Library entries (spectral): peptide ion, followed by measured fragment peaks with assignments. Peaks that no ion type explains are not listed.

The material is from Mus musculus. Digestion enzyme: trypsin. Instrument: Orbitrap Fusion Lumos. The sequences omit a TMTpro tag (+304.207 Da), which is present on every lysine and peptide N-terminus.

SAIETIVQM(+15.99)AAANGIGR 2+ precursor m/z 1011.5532
305.214 <72> (whole tag)
392.246 <91> (b1)
463.284 <84> (b2)
576.367 <80> (b3)
658.362 <53> (y7)
705.408 <100> (b4)
806.458 <70> (b5)
919.535 <60> (b6)
1146.663 <58> (b8)
1253.698 <70> (y13-CH4SO)
How sure: 99%

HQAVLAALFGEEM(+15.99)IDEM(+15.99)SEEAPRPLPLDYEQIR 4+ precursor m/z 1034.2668
120.080 <4> (imm(F))
175.118 <7> (y1)
416.260 <3> (y3)
442.272 <9> (b1)
570.330 <25> (b2)
641.366 <75> (b3)
708.364 <31> (y5)
712.439 <17> (a4)
740.435 <72> (b4)
825.522 <4> (a5)
848.952 <5> (y14^2)
853.518 <66> (b5)
924.555 <100> (b6)
995.592 <88> (b7)
1063.028 <8> (y18-CH4SO^2)
1095.034 <5> (y18^2)
1108.676 <21> (b8)
1243.664 <4> (y10)
1408.149 <9> (y24-CH4SO^2)
1440.160 <4> (y24^2)
1441.809 <4> (b11)
1496.820 <5> (y12)
2304.062 <7> (y19)
2417.150 <4> (y20)
How sure: 99%

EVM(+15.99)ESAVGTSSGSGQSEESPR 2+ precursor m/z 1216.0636
255.146 <16> (y2-NH3)
272.171 <25> (y2)
359.204 <27> (y3)
406.262 <21> (a1)
434.257 <100> (b1)
505.331 <49> (a2)
533.325 <45> (b2)
745.401 <16> (b4-CH4SO)
832.435 <16> (b5-CH4SO)
903.472 <18> (b6-CH4SO)
967.470 <22> (b6)
1002.547 <31> (b7-CH4SO)
1120.485 <17> (y11)
1207.526 <32> (y12)
1308.571 <24> (y13)
1365.585 <79> (y14)
1464.653 <34> (y15)
1535.691 <20> (y16)
1622.715 <42> (y17)
1834.807 <22> (y19-CH4SO)
How sure: 99%

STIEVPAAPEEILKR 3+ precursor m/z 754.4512
175.119 <41> (y1)
305.214 <40> (whole tag)
392.246 <16> (b1)
493.293 <19> (b2)
606.379 <21> (b3)
735.421 <60> (b4)
834.488 <56> (b5)
1002.579 <11> (b7)
1073.620 <8> (b8)
1188.728 <52> (y7)
1427.852 <100> (y10)
1526.915 <10> (y11)
How sure: 99%

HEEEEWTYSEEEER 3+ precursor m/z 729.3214
110.071 <7> (imm(H))
136.076 <18> (imm(Y))
159.091 <66> (imm(W))
175.119 <35> (y1)
221.640 <21> (b1^2)
241.081 <13> (int(EE-H2O))
259.092 <17> (int(EE))
287.135 <9> (y2-NH3)
304.162 <27> (y2)
305.214 <16> (whole tag)
388.134 <10> (int(EEE))
414.278 <19> (a1)
433.205 <13> (y3)
442.274 <49> (b1)
470.719 <11> (b5-H2O^2)
562.246 <17> (y4)
571.316 <57> (b2)
623.291 <10> (b7^2)
691.291 <12> (y5)
700.358 <73> (b3)
778.323 <64> (y6)
801.403 <10> (a4)
811.394 <12> (b4-H2O)
829.401 <86> (b4)
941.384 <70> (y7)
958.443 <100> (b5)
1024.426 <12> (y8-H2O)
1042.430 <78> (y8)
1228.515 <23> (y9)
How sure: 99%

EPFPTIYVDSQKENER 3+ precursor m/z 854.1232
120.081 <7> (imm(F))
136.076 <7> (imm(Y))
175.119 <30> (y1)
181.097 <11> (int(PT-H2O))
199.107 <8> (int(PT))
217.133 <19> (int(PF-CO))
245.127 <7> (int(PF))
305.214 <24> (whole tag)
406.263 <19> (a1)
418.204 <11> (y3)
434.257 <100> (b1)
531.309 <9> (b2)
650.386 <15> (a3)
678.379 <38> (b3)
876.476 <10> (b5)
933.480 <9> (y13-NH3^2)
941.993 <16> (y13^2)
989.560 <8> (b6)
1064.058 <9> (y15^2)
1194.637 <47> (y7)
1309.669 <14> (y8)
1408.730 <15> (y9)
1553.782 <17> (y10-H2O)
1571.797 <19> (y10)
How sure: 99%